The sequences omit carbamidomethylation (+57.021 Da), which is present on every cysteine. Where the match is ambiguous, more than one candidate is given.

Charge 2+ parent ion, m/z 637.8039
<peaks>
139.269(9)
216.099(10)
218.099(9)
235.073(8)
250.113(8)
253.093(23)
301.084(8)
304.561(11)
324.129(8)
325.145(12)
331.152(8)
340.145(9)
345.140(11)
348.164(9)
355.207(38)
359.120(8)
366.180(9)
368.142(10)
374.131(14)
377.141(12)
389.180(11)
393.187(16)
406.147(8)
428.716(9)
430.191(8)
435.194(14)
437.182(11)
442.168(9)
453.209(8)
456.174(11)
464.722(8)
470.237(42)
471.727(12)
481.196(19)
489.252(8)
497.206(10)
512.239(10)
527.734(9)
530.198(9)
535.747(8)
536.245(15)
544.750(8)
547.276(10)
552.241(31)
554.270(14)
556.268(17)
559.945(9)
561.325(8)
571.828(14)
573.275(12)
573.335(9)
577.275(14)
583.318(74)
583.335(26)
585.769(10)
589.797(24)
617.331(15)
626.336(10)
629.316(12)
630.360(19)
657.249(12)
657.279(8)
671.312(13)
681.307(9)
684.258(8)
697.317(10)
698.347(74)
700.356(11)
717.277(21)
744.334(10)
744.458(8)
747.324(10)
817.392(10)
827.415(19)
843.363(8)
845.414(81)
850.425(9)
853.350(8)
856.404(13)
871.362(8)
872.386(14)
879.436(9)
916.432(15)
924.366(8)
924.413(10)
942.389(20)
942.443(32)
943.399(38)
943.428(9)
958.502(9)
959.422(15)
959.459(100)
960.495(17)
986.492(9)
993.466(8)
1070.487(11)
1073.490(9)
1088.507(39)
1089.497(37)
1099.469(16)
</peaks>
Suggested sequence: SVENFDLDHAK
Est. probability: 99%
Calculated monoisotopic mass: 1273.5939 Da | Precursor error: -0.5 ppm | Intensity explained: 37% | Cleavages seen: 7 of 10 | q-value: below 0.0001 | Protein match: Lon protease homolog, mitochondrial (pim1, Q09769) | Location: 529-539 | Residues whose order the peaks leave open: S1-V2, H9-K11
Fragment ions: 959.459 = y(8); 845.414 = y(7); 698.347 = y(6); 583.318 = y(5); 470.237 = y(4); 1088.507 = y(9); 355.207 = y(3); 942.443 = y(8)-NH3; 827.415 = y(7)-H2O; 536.245 = y(9)-NH3²⁺; 471.727 = y(8)-NH3²⁺; 1070.487 = y(9)-H2O; 585.769 = y(10)-NH3²⁺; 681.307 = y(6)-NH3; 324.129 = int. DHA; 430.191 = b(4); 535.747 = y(9)-H2O²⁺; 453.209 = y(4)-NH3; 544.750 = y(9)²⁺

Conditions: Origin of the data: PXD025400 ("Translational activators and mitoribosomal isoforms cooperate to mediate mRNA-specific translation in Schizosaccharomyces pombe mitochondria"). This one is from Schizosaccharomyces pombe 927. Experimental condition: material: mitochondria; extract: anti-cMyc immunoprecipitate. Protein digestion was performed with trypsin. What were the spectra measured on? timsTOF Pro.